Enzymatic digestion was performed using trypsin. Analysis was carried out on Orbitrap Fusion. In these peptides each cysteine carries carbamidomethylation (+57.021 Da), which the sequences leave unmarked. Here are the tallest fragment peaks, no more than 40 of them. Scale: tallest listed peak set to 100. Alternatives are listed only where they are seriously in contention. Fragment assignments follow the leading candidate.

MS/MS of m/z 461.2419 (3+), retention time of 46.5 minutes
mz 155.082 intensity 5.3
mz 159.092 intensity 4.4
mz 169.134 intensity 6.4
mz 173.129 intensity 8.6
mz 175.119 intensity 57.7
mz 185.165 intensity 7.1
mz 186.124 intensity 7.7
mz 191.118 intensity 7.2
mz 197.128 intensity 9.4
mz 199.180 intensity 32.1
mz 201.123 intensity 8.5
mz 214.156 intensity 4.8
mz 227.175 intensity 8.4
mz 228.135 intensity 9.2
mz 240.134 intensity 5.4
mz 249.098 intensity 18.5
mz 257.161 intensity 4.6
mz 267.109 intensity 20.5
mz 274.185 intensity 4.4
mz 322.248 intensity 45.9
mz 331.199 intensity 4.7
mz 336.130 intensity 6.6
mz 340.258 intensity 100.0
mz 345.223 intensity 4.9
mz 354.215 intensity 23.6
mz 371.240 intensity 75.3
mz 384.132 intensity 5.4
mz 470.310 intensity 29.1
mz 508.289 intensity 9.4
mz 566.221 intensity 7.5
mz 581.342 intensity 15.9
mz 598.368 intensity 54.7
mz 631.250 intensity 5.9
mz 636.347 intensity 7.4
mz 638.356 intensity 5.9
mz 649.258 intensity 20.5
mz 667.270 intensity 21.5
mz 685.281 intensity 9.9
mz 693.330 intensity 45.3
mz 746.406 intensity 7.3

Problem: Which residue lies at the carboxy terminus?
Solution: Arginine, symbol R.

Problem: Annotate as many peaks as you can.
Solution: 175.119 -> y1 +R, 274.185 -> y2 +V, 371.240 -> y3 +P, 186.124 -> y3(2+), 470.310 -> y4 +V, 598.368 -> y5 +Q, 267.109 -> b2 +EH, 685.281 -> b6, 257.161 -> y2-NH3, 354.215 -> y3-NH3, 581.342 -> y5-NH3, 249.098 -> b2-H2O, 336.130 -> b3-H2O, 566.221 -> b5-H2O, 667.270 -> b6-H2O, 169.134 -> internal VP-CO, 173.129 -> internal TV-CO, 197.128 -> internal VP, 201.123 -> internal TV, 228.135 -> internal VQ

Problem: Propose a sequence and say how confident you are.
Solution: EHSETTVQVPVR (prob. 0.99)

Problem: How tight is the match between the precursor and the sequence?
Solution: A theoretical m/z of 461.2405 puts the error at +3.0 ppm.